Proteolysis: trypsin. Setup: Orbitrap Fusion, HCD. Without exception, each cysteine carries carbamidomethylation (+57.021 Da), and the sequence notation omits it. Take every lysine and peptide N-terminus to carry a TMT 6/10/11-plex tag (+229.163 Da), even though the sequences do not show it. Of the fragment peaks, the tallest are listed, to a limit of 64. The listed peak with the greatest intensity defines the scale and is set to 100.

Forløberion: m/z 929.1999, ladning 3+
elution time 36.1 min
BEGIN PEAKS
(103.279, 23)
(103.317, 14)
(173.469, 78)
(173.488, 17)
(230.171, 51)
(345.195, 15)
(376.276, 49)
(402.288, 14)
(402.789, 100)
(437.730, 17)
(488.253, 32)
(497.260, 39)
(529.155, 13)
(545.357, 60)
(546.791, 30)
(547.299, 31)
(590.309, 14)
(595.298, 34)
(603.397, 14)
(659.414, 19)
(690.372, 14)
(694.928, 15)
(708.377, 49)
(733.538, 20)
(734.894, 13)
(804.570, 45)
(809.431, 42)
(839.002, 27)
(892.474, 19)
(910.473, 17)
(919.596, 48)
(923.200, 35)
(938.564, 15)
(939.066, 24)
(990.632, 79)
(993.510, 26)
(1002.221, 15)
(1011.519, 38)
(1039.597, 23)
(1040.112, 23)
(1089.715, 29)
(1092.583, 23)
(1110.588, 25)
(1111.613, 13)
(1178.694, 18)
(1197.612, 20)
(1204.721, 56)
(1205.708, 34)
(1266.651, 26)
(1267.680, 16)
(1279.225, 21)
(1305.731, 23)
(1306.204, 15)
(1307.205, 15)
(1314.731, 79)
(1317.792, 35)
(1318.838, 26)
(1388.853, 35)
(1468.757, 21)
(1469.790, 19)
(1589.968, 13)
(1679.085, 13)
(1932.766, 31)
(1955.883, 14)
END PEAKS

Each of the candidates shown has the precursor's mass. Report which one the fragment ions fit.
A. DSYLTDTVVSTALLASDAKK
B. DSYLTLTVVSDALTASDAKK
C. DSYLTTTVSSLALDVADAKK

Answer: C

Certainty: 0.99
Matched peaks: 376.28 y_1 +K; 733.54 y_2 +K; 804.57 y_3 +A; 402.79 y_3++; 919.60 y_4 +D; 990.63 y_5 +A; 1089.72 y_6 +V; 545.36 y_6++; 1204.72 y_7 +D; 1317.79 y_8 +L; 659.41 y_8++; 1388.85 y_9 +A; 694.93 y_9++; 938.56 y_14++; 1039.60 y_16++ +TT; 345.20 b_1 +D; 595.30 b_3 +SY; 708.38 b_4 +L; 809.43 b_5 +T; 910.47 b_6 +T; 1011.52 b_7 +T; 1110.59 b_8 +V; 1197.61 b_9 +S; 1468.76 b_12 +SLA; 690.37 b_4-H2O; 892.47 b_6-H2O; 993.51 b_7-H2O; 1092.58 b_8-H2O; 1266.65 b_10-H2O; 923.20 p-H2O+++; 230.17 cleaved tag; 939.07 y_14++ isotope